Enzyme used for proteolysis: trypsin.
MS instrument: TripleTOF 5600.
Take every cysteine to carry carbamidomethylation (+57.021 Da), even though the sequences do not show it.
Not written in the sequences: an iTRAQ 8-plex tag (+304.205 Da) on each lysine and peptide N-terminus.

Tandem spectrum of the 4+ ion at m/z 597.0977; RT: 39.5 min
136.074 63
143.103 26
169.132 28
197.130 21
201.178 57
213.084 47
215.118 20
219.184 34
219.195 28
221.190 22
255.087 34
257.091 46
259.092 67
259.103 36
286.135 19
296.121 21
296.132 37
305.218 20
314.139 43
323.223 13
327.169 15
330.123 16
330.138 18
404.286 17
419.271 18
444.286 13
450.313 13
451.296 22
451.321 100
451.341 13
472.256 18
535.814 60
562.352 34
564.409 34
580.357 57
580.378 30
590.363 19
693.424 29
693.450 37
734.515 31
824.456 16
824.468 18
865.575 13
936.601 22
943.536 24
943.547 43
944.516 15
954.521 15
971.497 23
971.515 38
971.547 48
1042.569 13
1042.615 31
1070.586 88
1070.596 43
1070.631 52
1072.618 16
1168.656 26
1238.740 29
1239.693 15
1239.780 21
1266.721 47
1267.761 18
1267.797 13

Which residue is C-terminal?
K, that is, lysine.

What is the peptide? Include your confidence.
RFESFVPVPDTLLEK (0.99)

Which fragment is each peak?
y1 (451.321), y2 (580.357), y3 (693.450), b4 (824.456), b5 (971.515), b6 (1070.596), b8 (1266.721), y2-H2O (562.352), y14-NH3++ (954.521), b2-H2O (590.363), a2 (580.378), a5 (943.536)

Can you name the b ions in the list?
b4, b5, b6 and b8.

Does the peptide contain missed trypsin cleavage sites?
n = 1; after R1.